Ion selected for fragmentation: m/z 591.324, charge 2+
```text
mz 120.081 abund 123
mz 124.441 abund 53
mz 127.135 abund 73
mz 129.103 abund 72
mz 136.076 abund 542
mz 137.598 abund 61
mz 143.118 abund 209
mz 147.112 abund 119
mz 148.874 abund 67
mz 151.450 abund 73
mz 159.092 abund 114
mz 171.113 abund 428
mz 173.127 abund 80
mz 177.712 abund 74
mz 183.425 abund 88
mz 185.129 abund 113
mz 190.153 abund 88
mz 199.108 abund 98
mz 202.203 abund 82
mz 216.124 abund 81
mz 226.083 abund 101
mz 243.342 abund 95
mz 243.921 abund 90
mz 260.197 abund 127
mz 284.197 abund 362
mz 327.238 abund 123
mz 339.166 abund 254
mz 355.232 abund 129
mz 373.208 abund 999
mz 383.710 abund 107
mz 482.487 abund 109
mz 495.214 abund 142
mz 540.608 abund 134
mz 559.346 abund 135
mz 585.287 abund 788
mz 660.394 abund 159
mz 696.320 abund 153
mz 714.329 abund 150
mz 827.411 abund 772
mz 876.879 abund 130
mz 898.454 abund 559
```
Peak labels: y1 at 147.112; y3 at 373.208; y5 at 585.287; y6 at 714.329; y7 at 827.411; y8 at 898.454; b2 at 171.113; b3 at 284.197; b4 at 355.232; y1-H2O at 129.103; y6-H2O at 696.320; a2 at 143.118; a4 at 327.238; int. LA at 185.129
Top candidate: GLLALEPDPEK
Certainty: 99%
Molecular formula: C53H88N12O18 | Monoisotopic mass: 1180.6340 Da | Explained intensity: 60% | Backbone bonds with an ion: 7 of 10 | Source protein: DUF4351 domain-containing protein (THSYN_05710, A0A2K8U4K1) | Protein's organism: Candidatus Thiodictyon | Stretches of unproven order: G1-L2, P7-D8, P9-E10

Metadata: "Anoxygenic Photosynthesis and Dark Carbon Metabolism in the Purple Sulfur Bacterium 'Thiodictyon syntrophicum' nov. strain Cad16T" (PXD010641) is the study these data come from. The sample under study is from Candidatus Thiodictyon syntrophicum str. Cad16. Sample details: strain: Cad16T; genome: GCA_002813775.1; material: cells from in situ dialysis bag culture; medium: autotrophic Pfennig's medium II; setting: Lake Cadagno chemocline, in situ. The digesting enzyme was trypsin. Note that the data were acquired on Q Exactive with HCD fragmentation.